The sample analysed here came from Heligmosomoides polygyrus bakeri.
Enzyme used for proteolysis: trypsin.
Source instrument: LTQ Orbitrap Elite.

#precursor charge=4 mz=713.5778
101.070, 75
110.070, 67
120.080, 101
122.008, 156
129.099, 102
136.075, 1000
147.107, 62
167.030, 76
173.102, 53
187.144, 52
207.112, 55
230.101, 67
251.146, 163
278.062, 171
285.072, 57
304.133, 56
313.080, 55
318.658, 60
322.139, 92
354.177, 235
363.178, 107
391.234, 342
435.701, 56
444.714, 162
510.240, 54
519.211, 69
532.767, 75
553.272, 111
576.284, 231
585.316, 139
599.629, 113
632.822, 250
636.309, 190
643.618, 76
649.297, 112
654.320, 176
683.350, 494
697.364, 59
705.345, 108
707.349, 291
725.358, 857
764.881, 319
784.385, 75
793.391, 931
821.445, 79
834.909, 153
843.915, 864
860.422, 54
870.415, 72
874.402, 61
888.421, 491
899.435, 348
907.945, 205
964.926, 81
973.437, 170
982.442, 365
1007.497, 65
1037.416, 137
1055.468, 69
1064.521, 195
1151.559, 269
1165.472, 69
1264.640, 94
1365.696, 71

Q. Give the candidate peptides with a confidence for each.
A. LHGSSATAYC(mmts)QTGYTLSGGEHVGHPFK - 99%

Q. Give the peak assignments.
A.
101.070 → immonium Q
110.070 → immonium H
120.080 → immonium F
136.075 → immonium Y
251.146 → b(2)
278.062 → int C(mmts)Q
318.658 → b(7)-18^2
322.139 → int TGY
354.177 → b(8)-18^2
363.178 → b(8)^2
391.234 → y(3)
444.714 → b(9)^2
519.211 → b(10)^2
532.767 → y(10)^2
553.272 → b(6)
576.284 → y(11)^2
585.316 → y(5)
632.822 → y(12)^2
636.309 → b(7)-18
654.320 → b(7)
683.350 → y(13)^2
697.364 → a(8)
707.349 → b(8)-18
725.358 → b(8)
764.881 → y(14)^2
784.385 → y(15)-18^2
793.391 → y(15)^2
821.445 → y(7)
834.909 → y(16)-18^2
843.915 → y(16)^2
860.422 → a(9)
870.415 → b(9)-18
888.421 → b(9)
899.435 → y(17)-17^2
907.945 → y(17)^2
973.437 → y(18)-18^2
982.442 → y(18)^2
1007.497 → y(9)
1037.416 → b(10)
1055.468 → y(19)-17^2
1064.521 → y(10)
1151.559 → y(11)
1165.472 → b(11)
1264.640 → y(12)
1365.696 → y(13)

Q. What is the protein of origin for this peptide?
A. Sushi domain-containing protein (HPBE_LOCUS13571, A0A183FY74), residues 107 to 133.

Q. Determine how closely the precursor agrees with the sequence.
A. The error is -1.2 ppm relative to the theoretical m/z of 713.5786.

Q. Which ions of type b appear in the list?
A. b2, b6, b7, b8, b9, b10 and b11.